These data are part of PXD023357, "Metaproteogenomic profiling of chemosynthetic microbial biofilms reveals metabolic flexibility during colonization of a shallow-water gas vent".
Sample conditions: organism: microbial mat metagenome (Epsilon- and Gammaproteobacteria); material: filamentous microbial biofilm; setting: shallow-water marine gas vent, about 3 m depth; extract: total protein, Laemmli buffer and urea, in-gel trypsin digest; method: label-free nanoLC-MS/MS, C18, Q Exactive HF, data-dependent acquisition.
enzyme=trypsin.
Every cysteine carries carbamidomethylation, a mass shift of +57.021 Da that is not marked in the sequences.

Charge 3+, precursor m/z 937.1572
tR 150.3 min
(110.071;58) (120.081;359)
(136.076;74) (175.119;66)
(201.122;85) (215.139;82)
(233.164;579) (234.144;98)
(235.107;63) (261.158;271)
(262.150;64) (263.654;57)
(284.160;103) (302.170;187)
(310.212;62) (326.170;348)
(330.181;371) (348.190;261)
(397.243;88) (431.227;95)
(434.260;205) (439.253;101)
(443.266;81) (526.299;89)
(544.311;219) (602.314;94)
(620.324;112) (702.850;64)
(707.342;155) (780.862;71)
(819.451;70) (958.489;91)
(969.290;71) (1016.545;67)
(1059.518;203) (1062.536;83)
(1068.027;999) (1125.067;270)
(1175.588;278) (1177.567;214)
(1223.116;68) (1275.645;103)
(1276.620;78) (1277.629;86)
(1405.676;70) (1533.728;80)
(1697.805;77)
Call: IFSITLPLDLYEQVDQDAKGESISK
Confidence in the match: 99%
PTMs: none
Formula: C126H201N29O43
Calculated mass: 2808.4433 Da
Share of listed intensity explained: 75%
Bond coverage: 12 of 24
Measured neutral mass: 2808.450 Da
What each peak is: 120.081 is imm F, 136.076 is imm Y, 201.122 is int. SI, 215.139 is int. IT, 233.164 is a2+, 234.144 is y2+, 235.107 is int. FS, 261.158 is b2+, 284.160 is int. SIT-H2O, 302.170 is int. SIT, 326.170 is int. PLD, 330.181 is b3-H2O+, 348.190 is b3+, 434.260 is y4+, 439.253 is int. LPLD, 443.266 is b4-H2O+, 544.311 is b5-H2O+, 602.314 is y6-H2O+, 620.324 is y6+, 702.850 is y13++, 819.451 is y8+, 1059.518 is y19-NH3++, 1062.536 is y10+, 1068.027 is y19++, 1177.567 is y11+, 1223.116 is b22-H2O++, 1276.620 is y12+, 1277.629 is y12+ isotope, 1533.728 is y14+